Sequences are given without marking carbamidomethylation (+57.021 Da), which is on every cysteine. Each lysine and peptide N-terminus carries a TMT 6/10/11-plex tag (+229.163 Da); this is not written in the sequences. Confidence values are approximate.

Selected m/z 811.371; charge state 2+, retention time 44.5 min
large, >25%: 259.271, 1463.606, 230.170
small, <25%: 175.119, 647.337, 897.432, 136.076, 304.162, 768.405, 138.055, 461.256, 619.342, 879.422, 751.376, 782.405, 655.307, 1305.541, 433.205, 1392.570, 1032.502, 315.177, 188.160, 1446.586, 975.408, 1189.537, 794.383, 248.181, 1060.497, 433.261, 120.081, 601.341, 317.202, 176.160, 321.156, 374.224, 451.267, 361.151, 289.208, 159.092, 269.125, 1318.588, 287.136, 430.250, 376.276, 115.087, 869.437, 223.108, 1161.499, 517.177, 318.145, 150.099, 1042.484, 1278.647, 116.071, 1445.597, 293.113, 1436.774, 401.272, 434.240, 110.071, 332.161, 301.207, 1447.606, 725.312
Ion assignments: [(136.08, "immonium Y"), (159.09, "immonium W"), (175.12, "y1+"), (230.17, "tag ion"), (287.14, "y2-NH3+"), (289.21, "a1+"), (304.16, "y2+"), (317.20, "b1+"), (374.22, "b2+"), (433.21, "y3+"), (433.26, "a3+"), (461.26, "b3+"), (619.34, "a4+"), (647.34, "b4+"), (725.31, "y5+"), (869.44, "a6+"), (879.42, "b6-H2O+"), (897.43, "b6+"), (975.41, "y7+"), (1032.50, "a7+"), (1042.48, "b7-H2O+"), (1060.50, "b7+"), (1189.54, "b8+"), (1305.54, "y10+"), (1318.59, "b9+")]
Possible identities:
- SGSWYSYEEER, probability 0.99
Monoisotopic mass: 1620.7259 Da
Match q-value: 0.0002
Residues whose order the peaks leave open: Y5-S6

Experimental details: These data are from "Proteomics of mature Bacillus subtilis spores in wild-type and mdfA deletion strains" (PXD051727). The sample originates from Bacillus subtilis PY79. Sample details: strain: PY79; material: mature spores; extract: high pH reversed-phase peptide fraction; fraction: 2. Proteolysis: trypsin. Instrument | Orbitrap Fusion.